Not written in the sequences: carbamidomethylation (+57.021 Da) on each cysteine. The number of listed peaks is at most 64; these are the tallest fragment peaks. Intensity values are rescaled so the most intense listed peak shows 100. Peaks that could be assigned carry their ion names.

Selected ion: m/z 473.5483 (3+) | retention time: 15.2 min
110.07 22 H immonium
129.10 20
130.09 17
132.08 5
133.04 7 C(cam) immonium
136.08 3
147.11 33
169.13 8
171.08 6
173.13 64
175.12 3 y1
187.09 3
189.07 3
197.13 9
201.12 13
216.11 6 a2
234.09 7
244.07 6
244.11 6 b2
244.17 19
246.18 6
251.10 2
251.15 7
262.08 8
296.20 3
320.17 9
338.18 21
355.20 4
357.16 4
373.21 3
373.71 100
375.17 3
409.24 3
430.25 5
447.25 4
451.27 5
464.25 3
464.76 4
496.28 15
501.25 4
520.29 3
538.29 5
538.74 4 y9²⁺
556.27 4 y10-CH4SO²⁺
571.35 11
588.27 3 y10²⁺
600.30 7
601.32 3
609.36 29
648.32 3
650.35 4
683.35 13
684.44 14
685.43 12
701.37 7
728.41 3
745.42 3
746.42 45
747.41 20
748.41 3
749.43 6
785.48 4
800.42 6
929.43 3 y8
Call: GWVM(ox)TAAHCVDR [tentative]
Neutral mass: 1417.623 Da
Likely co-fragmented peptide: SIHLSYVK (2+, m/z 473.77): y1 147.11, b2 201.12, y2 246.18, b3 338.18, y3 409.24, b4 451.27, y4 496.28, y5 609.36, b6 701.37, y6 746.42

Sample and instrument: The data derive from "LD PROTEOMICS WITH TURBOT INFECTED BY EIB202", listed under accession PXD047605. Sampled organism(s): Scophthalmus maximus. Experimental condition: material: liver lipid droplets; time: 48 hours post-injection; treatment: PBS injection (control). The proteins underwent trypsin digestion. Spectra from Q Exactive HF, fragmentation method HCD.